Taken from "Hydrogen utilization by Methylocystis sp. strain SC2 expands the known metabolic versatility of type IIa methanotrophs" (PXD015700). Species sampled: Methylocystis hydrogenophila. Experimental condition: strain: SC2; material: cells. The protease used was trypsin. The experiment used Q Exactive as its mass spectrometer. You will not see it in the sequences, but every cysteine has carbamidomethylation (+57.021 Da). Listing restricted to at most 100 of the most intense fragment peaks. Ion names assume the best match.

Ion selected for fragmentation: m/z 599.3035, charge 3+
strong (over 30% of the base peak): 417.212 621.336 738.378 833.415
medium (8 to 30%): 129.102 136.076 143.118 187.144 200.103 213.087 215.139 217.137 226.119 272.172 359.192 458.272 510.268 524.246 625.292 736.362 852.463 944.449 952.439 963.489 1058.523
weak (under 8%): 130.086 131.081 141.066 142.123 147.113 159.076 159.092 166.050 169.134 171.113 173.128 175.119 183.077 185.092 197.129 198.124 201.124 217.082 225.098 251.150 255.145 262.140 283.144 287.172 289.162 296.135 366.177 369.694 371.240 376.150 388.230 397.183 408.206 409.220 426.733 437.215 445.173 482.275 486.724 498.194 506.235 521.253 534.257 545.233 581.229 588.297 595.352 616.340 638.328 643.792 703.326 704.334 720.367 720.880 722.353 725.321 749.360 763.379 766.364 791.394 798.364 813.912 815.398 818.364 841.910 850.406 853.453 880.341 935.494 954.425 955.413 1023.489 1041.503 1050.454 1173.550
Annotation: 175.119: y1, 272.172: y2, 371.240: y3, 458.272: y4, 621.336: y5, 736.362: y6, 833.415: y7, 417.212: y7^2, 1058.523: y9, 1173.550: y10, 791.394: y14^2, 841.910: y15^2, 215.139: b2, 510.268: b5, 738.378: b7, 369.694: b7^2, 963.489: b9, 255.145: y2-NH3, 815.398: y7-H2O, 408.206: y7-H2O^2, 944.449: y8-NH3, 1041.503: y9-NH3, 521.253: y9-NH3^2, 197.129: b2-H2O, 720.367: b7-H2O, 704.334: b13-H2O^2, 187.144: a2, 482.275: a5, 935.494: a9, 131.081: internal-SA-CO, 141.066: internal-SA-H2O, 159.076: internal-SA, 185.092: internal-DP-CO, 198.124: internal-PQ-CO, 213.087: internal-DP, 226.119: internal-PQ, 251.150: internal-HL, 296.135: internal-SAH, 366.177: internal-HLD, 376.150: internal-PDY, 397.183: internal-TSAH, 409.220: internal-SAHL, 437.215: internal-AHLD, 136.076: imm(Y)
Suggested sequence: ITSAHLDPQPDYSVPR
Assignment confidence: 0.99
Molecular formula: C79H122N22O26; Precursor error: -0.8 ppm; Share of listed intensity explained: 65%; Cleavages seen: 12 of 15; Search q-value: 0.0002